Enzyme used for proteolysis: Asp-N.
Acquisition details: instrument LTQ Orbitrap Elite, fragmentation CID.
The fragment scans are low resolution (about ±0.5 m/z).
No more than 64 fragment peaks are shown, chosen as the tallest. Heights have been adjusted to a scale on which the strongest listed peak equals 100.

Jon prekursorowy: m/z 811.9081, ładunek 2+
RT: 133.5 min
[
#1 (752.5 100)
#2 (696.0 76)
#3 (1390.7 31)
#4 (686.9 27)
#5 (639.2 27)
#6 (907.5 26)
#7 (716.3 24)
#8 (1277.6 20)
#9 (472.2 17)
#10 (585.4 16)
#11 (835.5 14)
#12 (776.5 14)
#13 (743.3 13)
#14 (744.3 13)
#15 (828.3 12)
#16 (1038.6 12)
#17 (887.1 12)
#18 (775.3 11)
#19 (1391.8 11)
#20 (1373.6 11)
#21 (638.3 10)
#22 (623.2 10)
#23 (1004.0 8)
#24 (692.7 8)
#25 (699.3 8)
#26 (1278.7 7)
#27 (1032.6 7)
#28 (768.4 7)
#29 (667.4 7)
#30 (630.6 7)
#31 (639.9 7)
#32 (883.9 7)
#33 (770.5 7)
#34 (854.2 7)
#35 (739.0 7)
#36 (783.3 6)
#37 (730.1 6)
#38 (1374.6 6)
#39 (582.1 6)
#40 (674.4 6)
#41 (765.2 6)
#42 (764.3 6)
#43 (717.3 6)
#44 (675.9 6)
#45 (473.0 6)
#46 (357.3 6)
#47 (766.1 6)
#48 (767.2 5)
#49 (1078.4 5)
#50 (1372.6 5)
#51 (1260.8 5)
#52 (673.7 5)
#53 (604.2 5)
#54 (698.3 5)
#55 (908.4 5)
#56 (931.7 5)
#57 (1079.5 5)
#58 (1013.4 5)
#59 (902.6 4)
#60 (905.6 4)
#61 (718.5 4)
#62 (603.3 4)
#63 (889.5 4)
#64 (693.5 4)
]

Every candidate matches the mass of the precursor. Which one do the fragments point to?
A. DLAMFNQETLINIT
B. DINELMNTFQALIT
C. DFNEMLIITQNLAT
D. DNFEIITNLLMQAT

B, sequence DINELMNTFQALIT.

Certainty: 99%
Fragment ions: 907.5: y8, 1038.6: y9, 472.2: b4, 585.4: b5, 716.3: b6, 1078.4: b9, 1277.6: b11, 1390.7: b12, 674.4: y6-H2O, 775.3: y7-H2O, 776.5: y7-NH3, 889.5: y8-H2O, 698.3: b6-H2O, 699.3: b6-NH3, 1372.6: b12-H2O, 1373.6: b12-NH3, 473.0: b4 M+1, 717.3: b6 M+1, 908.4: y8 M+1, 1278.7: b11 M+1, 1374.6: b12-NH3 M+1, 1391.8: b12 M+1